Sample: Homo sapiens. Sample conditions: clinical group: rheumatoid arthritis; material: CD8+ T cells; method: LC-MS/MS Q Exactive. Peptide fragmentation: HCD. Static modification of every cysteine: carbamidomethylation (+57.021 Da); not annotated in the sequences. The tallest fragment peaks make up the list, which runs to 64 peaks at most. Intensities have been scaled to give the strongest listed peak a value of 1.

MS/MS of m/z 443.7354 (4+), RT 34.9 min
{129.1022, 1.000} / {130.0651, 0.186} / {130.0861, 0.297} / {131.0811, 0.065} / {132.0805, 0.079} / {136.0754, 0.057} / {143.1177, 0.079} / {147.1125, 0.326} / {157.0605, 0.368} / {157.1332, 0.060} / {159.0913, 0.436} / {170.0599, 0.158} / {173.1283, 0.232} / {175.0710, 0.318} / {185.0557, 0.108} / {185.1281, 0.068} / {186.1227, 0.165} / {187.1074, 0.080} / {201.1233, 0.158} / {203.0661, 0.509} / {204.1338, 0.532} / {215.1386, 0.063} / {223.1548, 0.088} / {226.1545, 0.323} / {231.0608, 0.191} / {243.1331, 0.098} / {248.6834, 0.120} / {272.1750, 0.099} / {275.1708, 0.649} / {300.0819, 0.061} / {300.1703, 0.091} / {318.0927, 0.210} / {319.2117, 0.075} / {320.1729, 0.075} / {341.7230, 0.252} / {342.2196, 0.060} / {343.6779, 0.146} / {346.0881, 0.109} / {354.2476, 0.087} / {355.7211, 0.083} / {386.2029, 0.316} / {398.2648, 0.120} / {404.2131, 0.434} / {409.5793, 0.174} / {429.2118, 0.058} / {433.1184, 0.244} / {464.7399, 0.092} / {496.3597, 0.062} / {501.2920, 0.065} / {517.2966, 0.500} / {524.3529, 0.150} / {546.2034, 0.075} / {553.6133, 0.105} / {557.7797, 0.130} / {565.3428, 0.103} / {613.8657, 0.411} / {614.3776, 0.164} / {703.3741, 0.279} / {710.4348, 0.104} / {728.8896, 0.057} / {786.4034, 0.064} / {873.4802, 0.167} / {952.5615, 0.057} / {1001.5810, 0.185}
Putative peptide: LSDDDPKKGIWLEAGK
P(correct): 0.99
Runners-up: none
Elemental formula: C79H126N20O26
Monoisotopic mass: 1770.9152 Da
Protein: Talin-1 (TLN1, Q9Y490)
Observed mass: 1770.912 Da
Peaks accounted for: 147.1125 -> y1, 204.1338 -> y2, 275.1708 -> y3, 404.2131 -> y4, 517.2966 -> y5, 703.3741 -> y6, 873.4802 -> y8, 1001.5810 -> y9, 501.2920 -> y9++, 565.3428 -> y10++, 613.8657 -> y11++, 409.5793 -> y11+++, 728.8896 -> y13++, 786.4034 -> y14++, 553.6133 -> y15+++, 201.1233 -> b2, 546.2034 -> b5, 129.1022 -> y1-H2O, 130.0861 -> y1-NH3, 186.1227 -> y2-H2O, 187.1074 -> y2-NH3, 386.2029 -> y4-H2O, 343.6779 -> y6-NH3++, 173.1283 -> a2, 175.0710 -> internal SD-CO, 185.0557 -> internal SD-H2O, 203.0661 -> internal SD, 215.1386 -> internal LE-CO, 226.1545 -> internal PK, 231.0608 -> internal DD, 243.1331 -> internal LE, 272.1750 -> internal IW-CO, 300.0819 -> internal SDD-H2O, 300.1703 -> internal IW, 318.0927 -> internal SDD, 346.0881 -> internal DDD, 354.2476 -> internal PKK, 429.2118 -> internal WLE, 433.1184 -> internal SDDD, 524.3529 -> internal PKKGI, 710.4348 -> internal PKKGIW, 159.0913 -> W immonium